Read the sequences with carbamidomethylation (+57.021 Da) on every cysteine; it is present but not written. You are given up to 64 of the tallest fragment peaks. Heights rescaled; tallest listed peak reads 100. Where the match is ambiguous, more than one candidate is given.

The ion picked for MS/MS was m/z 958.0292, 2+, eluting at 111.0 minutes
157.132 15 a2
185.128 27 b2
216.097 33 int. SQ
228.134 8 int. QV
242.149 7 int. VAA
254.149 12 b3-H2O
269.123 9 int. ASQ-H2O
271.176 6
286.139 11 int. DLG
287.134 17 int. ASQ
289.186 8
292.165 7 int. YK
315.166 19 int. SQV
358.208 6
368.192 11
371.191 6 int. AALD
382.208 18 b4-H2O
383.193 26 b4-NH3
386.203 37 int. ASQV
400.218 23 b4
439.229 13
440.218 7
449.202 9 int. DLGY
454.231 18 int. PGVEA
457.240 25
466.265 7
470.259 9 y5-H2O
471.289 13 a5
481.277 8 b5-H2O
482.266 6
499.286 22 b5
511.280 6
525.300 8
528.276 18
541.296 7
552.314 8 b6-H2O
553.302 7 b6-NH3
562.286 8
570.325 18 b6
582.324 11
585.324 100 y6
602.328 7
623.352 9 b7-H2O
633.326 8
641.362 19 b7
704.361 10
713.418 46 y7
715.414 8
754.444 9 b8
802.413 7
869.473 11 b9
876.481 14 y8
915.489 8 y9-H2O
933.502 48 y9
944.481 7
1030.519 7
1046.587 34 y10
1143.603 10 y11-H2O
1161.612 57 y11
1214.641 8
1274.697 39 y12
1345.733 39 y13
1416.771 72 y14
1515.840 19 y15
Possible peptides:
  IASQVAALDLGYKPGVEAI | very strong, 99%
Modifications: none; Theoretical neutral mass: 1914.0462 Da; Bonds covered: 11 of 18; Source protein: NADH-ubiquinone oxidoreductase 75 kDa subunit, mitochondrial (NDUFS1, P28331); Location: 519-537; Organism: Homo sapiens; Neutral mass: 1914.044 Da; Termini: one end was not made by the enzyme; Stretches of unproven order: I1-A2, S3-Q4, P14-I19

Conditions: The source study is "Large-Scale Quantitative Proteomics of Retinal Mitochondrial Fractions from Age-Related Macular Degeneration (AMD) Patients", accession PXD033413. The sample was sourced from Homo sapiens. Experimental condition: material: retinal pigment epithelium, organelle-enriched fraction; clinical group: early AMD (Minnesota Grading System stage 2). The enzyme used for digestion was trypsin. Instrument | Orbitrap Fusion Lumos.